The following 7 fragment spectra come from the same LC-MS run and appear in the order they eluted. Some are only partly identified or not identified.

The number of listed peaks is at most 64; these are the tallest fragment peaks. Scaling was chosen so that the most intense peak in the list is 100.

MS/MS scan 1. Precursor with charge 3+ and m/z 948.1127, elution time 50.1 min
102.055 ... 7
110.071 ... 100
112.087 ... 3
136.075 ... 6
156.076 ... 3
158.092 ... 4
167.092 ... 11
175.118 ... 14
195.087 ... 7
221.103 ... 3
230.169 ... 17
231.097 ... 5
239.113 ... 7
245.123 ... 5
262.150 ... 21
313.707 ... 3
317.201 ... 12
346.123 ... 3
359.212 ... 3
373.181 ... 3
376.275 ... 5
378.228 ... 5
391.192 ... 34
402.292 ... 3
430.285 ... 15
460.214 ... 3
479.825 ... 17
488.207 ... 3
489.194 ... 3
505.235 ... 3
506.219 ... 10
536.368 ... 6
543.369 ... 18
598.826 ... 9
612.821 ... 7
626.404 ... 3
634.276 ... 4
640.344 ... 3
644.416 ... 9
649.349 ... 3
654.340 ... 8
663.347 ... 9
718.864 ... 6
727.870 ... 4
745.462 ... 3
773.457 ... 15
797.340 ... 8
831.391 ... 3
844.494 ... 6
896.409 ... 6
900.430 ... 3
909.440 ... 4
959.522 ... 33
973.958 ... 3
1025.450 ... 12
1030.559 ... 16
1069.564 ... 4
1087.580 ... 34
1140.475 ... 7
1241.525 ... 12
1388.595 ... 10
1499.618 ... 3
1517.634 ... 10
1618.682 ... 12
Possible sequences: {"(tmt)-SLLTEADAGHTEFTDEVYQN(deam)ESR": "98%"}
Modified residues: a TMT 6/10/11-plex tag on the N-terminus and deamidation on N20
Mass error: +0.7 ppm
Explained intensity: 90%
Protein's organism: Homo sapiens
Measured neutral mass: 2841.316 Da
Order taken from the database: none
Fragment matches:
102.055 ... 7 "immonium E"
110.071 ... 100 "immonium H"
112.087 ... 3 "immonium R-NH3"
136.075 ... 6 "immonium Y"
156.076 ... 3 "unknown"
158.092 ... 4 "y1-NH3"
167.092 ... 11 "int. GH-CO"
175.118 ... 14 "y1"
195.087 ... 7 "int. GH"
221.103 ... 3 "int. HT-H2O"
230.169 ... 17 "whole tag"
231.097 ... 5 "int. TE"
239.113 ... 7 "int. HT"
245.123 ... 5 "y2-NH3"
262.150 ... 21 "y2"
313.707 ... 3 "unknown"
317.201 ... 12 "b1"
346.123 ... 3 "int. TDE"
359.212 ... 3 "unknown"
373.181 ... 3 "y3-H2O"
376.275 ... 5 "unknown"
378.228 ... 5 "unknown"
391.192 ... 34 "y3"
402.292 ... 3 "a2"
430.285 ... 15 "b2"
460.214 ... 3 "unknown"
479.825 ... 17 "unknown"
488.207 ... 3 "y4-H2O"
489.194 ... 3 "y4-NH3"
505.235 ... 3 "unknown"
506.219 ... 10 "y4"
536.368 ... 6 "unknown"
543.369 ... 18 "b3"
598.826 ... 9 "unknown"
612.821 ... 7 "b10²⁺"
626.404 ... 3 "b4-H2O"
634.276 ... 4 "y5"
640.344 ... 3 "unknown"
644.416 ... 9 "b4"
649.349 ... 3 "unknown"
654.340 ... 8 "b11-H2O²⁺"
663.347 ... 9 "b11²⁺"
718.864 ... 6 "b12-H2O²⁺"
727.870 ... 4 "b12²⁺"
745.462 ... 3 "a5"
773.457 ... 15 "b5"
797.340 ... 8 "y6"
831.391 ... 3 "unknown"
844.494 ... 6 "b6"
896.409 ... 6 "y7"
900.430 ... 3 "b15-H2O²⁺"
909.440 ... 4 "b15²⁺"
959.522 ... 33 "b7"
973.958 ... 3 "b16²⁺"
1025.450 ... 12 "y8"
1030.559 ... 16 "b8"
1069.564 ... 4 "b9-H2O"
1087.580 ... 34 "b9"
1140.475 ... 7 "y9"
1241.525 ... 12 "y10"
1388.595 ... 10 "y11"
1499.618 ... 3 "y12-H2O"
1517.634 ... 10 "y12"
1618.682 ... 12 "y13"

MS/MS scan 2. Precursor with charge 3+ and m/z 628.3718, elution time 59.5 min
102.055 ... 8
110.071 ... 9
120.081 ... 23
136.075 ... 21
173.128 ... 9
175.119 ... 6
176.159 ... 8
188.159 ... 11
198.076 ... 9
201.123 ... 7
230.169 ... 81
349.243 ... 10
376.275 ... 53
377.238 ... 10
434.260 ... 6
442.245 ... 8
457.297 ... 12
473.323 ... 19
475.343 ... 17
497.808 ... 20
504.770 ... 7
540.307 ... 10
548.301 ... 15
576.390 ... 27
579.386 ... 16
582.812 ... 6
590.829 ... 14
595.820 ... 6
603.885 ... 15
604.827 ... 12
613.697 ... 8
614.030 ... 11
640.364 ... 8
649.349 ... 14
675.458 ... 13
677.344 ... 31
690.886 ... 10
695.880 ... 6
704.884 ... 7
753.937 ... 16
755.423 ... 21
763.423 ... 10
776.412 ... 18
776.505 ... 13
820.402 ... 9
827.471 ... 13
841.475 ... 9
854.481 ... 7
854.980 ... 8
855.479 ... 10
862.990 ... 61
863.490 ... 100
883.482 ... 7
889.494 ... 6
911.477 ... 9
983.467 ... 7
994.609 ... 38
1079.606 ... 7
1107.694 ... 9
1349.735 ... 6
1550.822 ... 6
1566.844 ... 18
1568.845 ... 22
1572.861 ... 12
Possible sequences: no reliable match
Measured neutral mass: 1882.094 Da

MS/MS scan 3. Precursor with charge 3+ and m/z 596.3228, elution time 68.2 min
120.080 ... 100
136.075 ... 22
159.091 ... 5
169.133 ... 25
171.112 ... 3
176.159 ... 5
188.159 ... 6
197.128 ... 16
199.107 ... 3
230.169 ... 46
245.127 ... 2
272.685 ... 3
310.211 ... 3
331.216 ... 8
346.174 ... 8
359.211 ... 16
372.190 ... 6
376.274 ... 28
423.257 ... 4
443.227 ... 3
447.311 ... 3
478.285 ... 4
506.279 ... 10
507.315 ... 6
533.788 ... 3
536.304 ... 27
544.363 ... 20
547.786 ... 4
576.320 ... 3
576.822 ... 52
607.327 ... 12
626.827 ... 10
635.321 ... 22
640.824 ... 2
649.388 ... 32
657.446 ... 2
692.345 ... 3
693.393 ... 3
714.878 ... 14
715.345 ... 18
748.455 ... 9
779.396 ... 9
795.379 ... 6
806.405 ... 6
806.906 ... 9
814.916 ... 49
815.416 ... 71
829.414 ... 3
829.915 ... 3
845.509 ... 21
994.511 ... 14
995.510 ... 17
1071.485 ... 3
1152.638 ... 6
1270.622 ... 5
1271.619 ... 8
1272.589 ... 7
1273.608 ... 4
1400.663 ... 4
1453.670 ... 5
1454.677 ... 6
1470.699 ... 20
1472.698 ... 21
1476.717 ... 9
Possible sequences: none found
Measured neutral mass: 1785.947 Da

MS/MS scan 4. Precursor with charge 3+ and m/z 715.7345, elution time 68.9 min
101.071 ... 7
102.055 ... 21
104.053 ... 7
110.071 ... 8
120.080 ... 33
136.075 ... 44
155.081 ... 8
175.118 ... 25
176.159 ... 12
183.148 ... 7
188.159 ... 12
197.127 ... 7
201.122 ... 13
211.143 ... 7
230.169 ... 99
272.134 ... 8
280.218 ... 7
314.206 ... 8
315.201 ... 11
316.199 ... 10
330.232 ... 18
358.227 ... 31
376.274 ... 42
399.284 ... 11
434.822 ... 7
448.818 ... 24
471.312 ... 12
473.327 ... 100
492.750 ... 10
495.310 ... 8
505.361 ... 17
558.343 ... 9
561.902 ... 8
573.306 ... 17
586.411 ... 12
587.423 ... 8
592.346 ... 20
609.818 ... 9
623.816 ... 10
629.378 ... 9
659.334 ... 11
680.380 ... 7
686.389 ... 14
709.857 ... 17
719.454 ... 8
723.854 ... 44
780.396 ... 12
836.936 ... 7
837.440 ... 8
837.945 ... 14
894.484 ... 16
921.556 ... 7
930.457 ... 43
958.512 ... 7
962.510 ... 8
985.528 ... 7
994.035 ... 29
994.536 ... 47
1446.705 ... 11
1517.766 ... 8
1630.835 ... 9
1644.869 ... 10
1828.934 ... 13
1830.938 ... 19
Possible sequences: not identified
Measured neutral mass: 2144.182 Da

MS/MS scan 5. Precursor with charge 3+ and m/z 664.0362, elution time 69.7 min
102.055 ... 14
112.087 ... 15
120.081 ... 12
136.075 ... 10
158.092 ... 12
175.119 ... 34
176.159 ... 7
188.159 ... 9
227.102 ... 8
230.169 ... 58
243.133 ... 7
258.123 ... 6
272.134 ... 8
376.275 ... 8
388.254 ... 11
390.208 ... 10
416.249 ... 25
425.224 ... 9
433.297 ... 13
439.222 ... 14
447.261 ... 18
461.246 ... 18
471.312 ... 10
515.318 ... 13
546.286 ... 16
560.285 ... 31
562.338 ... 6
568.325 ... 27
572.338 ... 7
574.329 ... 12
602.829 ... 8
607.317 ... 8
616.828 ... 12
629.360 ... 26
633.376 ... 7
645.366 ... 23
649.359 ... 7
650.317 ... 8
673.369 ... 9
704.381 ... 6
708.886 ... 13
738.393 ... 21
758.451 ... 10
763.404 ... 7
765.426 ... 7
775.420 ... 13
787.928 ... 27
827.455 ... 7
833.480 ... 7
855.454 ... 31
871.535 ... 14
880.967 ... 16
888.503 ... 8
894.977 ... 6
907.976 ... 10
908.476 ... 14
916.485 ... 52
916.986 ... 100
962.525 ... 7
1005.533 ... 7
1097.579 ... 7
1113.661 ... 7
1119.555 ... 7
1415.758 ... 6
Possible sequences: {"(tmt)-WVGGPEIELIAIATGGR + a sodium ion in place of a proton (+21.982 Da) (site open)": "90%"}
Protein's organism: Homo sapiens
Measured neutral mass: 1989.087 Da
Fragment matches:
102.055 ... 14 "immonium E"
112.087 ... 15 "immonium R-NH3"
120.081 ... 12 "unknown"
136.075 ... 10 "unknown"
158.092 ... 12 "y1-NH3"
175.119 ... 34 "y1"
176.159 ... 7 "unknown"
188.159 ... 9 "unknown"
227.102 ... 8 "unknown"
230.169 ... 58 "whole tag"
243.133 ... 7 "unknown"
258.123 ... 6 "unknown"
272.134 ... 8 "y3-NH3"
376.275 ... 8 "unknown"
388.254 ... 11 "a1"
390.208 ... 10 "y4"
416.249 ... 25 "b1"
425.224 ... 9 "unknown"
433.297 ... 13 "unknown"
439.222 ... 14 "unknown"
447.261 ... 18 "unknown"
461.246 ... 18 "y5"
471.312 ... 10 "unknown"
515.318 ... 13 "b2"
546.286 ... 16 "unknown"
560.285 ... 31 "unknown"
562.338 ... 6 "unknown"
568.325 ... 27 "y11²⁺"
572.338 ... 7 "b3"
574.329 ... 12 "y6"
602.829 ... 8 "unknown"
607.317 ... 8 "unknown"
616.828 ... 12 "unknown"
629.360 ... 26 "b4"
633.376 ... 7 "unknown"
645.366 ... 23 "y7"
649.359 ... 7 "unknown"
650.317 ... 8 "unknown"
673.369 ... 9 "unknown"
704.381 ... 6 "unknown"
708.886 ... 13 "unknown"
738.393 ... 21 "y15²⁺"
758.451 ... 10 "y8"
763.404 ... 7 "unknown"
765.426 ... 7 "unknown"
775.420 ... 13 "unknown"
787.928 ... 27 "y16²⁺"
827.455 ... 7 "a6"
833.480 ... 7 "unknown"
855.454 ... 31 "b6"
871.535 ... 14 "y9"
880.967 ... 16 "unknown"
888.503 ... 8 "unknown"
894.977 ... 6 "unknown"
907.976 ... 10 "unknown"
908.476 ... 14 "unknown"
916.485 ... 52 "unknown"
916.986 ... 100 "unknown"
962.525 ... 7 "unknown"
1005.533 ... 7 "y10-NH3"
1097.579 ... 7 "unknown"
1113.661 ... 7 "unknown"
1119.555 ... 7 "b8"
1415.758 ... 6 "unknown"

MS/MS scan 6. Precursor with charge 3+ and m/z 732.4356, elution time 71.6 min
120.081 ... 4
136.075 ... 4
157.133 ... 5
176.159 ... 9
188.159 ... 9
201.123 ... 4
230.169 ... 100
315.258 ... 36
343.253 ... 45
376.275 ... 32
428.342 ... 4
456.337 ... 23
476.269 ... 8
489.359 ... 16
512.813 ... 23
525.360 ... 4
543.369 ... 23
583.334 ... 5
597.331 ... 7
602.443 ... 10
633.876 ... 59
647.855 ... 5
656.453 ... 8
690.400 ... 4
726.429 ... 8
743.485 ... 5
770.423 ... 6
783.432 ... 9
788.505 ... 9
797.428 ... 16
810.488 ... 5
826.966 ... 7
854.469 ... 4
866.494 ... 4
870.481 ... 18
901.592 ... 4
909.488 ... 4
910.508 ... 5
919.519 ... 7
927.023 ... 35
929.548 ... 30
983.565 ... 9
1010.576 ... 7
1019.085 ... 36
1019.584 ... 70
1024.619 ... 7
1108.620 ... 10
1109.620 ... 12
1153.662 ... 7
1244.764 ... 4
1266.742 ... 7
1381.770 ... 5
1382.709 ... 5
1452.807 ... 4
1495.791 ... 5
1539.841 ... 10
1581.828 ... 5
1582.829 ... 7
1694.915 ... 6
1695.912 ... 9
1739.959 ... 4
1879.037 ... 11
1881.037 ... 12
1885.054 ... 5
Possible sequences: {"(tmt)-ILSISADIETIGEILK(tmt) plus a sodium ion in place of a proton (+21.982 Da), site not determined": "90%"}
Protein's organism: Homo sapiens
Measured neutral mass: 2194.285 Da
Fragment matches:
120.081 ... 4 "unknown"
136.075 ... 4 "unknown"
157.133 ... 5 "unknown"
176.159 ... 9 "unknown"
188.159 ... 9 "unknown"
201.123 ... 4 "int. LS"
230.169 ... 100 "whole tag"
315.258 ... 36 "a1"
343.253 ... 45 "b1"
376.275 ... 32 "y1"
428.342 ... 4 "a2"
456.337 ... 23 "b2"
476.269 ... 8 "unknown"
489.359 ... 16 "y2"
512.813 ... 23 "unknown"
525.360 ... 4 "b3-H2O"
543.369 ... 23 "b3"
583.334 ... 5 "unknown"
597.331 ... 7 "unknown"
602.443 ... 10 "y3"
633.876 ... 59 "y9²⁺"
647.855 ... 5 "unknown"
656.453 ... 8 "b4"
690.400 ... 4 "unknown"
726.429 ... 8 "precursor-H2O³⁺"
743.485 ... 5 "b5"
770.423 ... 6 "y12²⁺"
783.432 ... 9 "unknown"
788.505 ... 9 "y5"
797.428 ... 16 "unknown"
810.488 ... 5 "unknown"
826.966 ... 7 "y13²⁺"
854.469 ... 4 "unknown"
866.494 ... 4 "unknown"
870.481 ... 18 "y14²⁺"
901.592 ... 4 "y6"
909.488 ... 4 "unknown"
910.508 ... 5 "unknown"
919.519 ... 7 "unknown"
927.023 ... 35 "y15²⁺"
929.548 ... 30 "b7"
983.565 ... 9 "unknown"
1010.576 ... 7 "unknown"
1019.085 ... 36 "unknown"
1019.584 ... 70 "unknown"
1024.619 ... 7 "b8-H2O"
1108.620 ... 10 "unknown"
1109.620 ... 12 "unknown"
1153.662 ... 7 "y8"
1244.764 ... 4 "unknown"
1266.742 ... 7 "y9"
1381.770 ... 5 "y10"
1382.709 ... 5 "unknown"
1452.807 ... 4 "y11"
1495.791 ... 5 "unknown"
1539.841 ... 10 "y12"
1581.828 ... 5 "unknown"
1582.829 ... 7 "unknown"
1694.915 ... 6 "unknown"
1695.912 ... 9 "unknown"
1739.959 ... 4 "y14"
1879.037 ... 11 "unknown"
1881.037 ... 12 "unknown"
1885.054 ... 5 "unknown"

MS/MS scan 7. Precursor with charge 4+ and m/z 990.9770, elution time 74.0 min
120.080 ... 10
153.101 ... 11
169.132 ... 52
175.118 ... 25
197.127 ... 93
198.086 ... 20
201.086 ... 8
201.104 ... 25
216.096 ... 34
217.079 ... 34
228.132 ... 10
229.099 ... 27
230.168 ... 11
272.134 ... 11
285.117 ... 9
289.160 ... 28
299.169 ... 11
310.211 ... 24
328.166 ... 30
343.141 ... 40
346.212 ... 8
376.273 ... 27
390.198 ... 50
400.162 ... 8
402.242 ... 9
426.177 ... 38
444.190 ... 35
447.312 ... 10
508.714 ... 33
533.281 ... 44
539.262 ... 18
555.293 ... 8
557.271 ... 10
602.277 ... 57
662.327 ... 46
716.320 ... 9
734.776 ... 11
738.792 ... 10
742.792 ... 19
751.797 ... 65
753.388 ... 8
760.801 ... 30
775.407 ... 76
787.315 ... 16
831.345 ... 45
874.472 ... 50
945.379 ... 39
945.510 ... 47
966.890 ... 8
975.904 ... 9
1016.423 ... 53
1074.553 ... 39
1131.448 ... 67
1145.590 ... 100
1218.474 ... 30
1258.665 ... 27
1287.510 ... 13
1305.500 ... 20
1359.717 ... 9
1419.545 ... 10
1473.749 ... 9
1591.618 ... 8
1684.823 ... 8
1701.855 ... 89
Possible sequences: {"(tmt)-C(cam)PDGGDNADSSNTALNMPVIPMNTIAEAVIEMINR with an M+1 precursor": "95%"}
Modified residues: a TMT 6/10/11-plex tag on the N-terminus and carbamidomethylation on C1
Explained intensity: 78%
Protein's organism: Homo sapiens
Measured neutral mass: 3959.879 Da (M+1 peak)
Order taken from the database: P2-D3, T13-I20, P21-M22
Fragment matches:
120.080 ... 10 "unknown"
153.101 ... 11 "unknown"
169.132 ... 52 "int. PV-CO"
175.118 ... 25 "y1"
197.127 ... 93 "int. PV"
198.086 ... 20 "int. NT-H2O"
201.086 ... 8 "int. AE"
201.104 ... 25 "int. MP-CO"
216.096 ... 34 "int. NT"
217.079 ... 34 "unknown"
228.132 ... 10 "int. LN"
229.099 ... 27 "int. MP"
230.168 ... 11 "whole tag"
272.134 ... 11 "y2-NH3"
285.117 ... 9 "unknown"
289.160 ... 28 "y2"
299.169 ... 11 "int. ALN"
310.211 ... 24 "int. PVI"
328.166 ... 30 "int. MPV"
343.141 ... 40 "int. NMP"
346.212 ... 8 "unknown"
376.273 ... 27 "unknown"
390.198 ... 50 "b1"
400.162 ... 8 "unknown"
402.242 ... 9 "y3"
426.177 ... 38 "unknown"
444.190 ... 35 "int. PMNT"
447.312 ... 10 "unknown"
508.714 ... 33 "unknown"
533.281 ... 44 "y4"
539.262 ... 18 "unknown"
555.293 ... 8 "unknown"
557.271 ... 10 "int. PMNTI"
602.277 ... 57 "b3"
662.327 ... 46 "y5"
716.320 ... 9 "b5"
734.776 ... 11 "unknown"
738.792 ... 10 "unknown"
742.792 ... 19 "unknown"
751.797 ... 65 "unknown"
753.388 ... 8 "unknown"
760.801 ... 30 "unknown"
775.407 ... 76 "y6"
787.315 ... 16 "unknown"
831.345 ... 45 "b6"
874.472 ... 50 "y7"
945.379 ... 39 "b7"
945.510 ... 47 "y8"
966.890 ... 8 "unknown"
975.904 ... 9 "unknown"
1016.423 ... 53 "b8"
1074.553 ... 39 "y9"
1131.448 ... 67 "b9"
1145.590 ... 100 "y10"
1218.474 ... 30 "b10"
1258.665 ... 27 "y11"
1287.510 ... 13 "b11-H2O"
1305.500 ... 20 "b11"
1359.717 ... 9 "y12"
1419.545 ... 10 "b12"
1473.749 ... 9 "y13"
1591.618 ... 8 "unknown"
1684.823 ... 8 "y15-NH3"
1701.855 ... 89 "y15"

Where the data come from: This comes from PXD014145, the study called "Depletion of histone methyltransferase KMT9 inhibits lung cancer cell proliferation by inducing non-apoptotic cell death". Species sampled: Homo sapiens. The sample: strain: A549; material: cells; time: 3 days after transfection; medium: DMEM with 10% fetal calf serum; mixed conditions: siControl and siKMT9alpha knock-down, 4 replicates each. Protease: trypsin. Instrument: Q Exactive; fragmentation: HCD.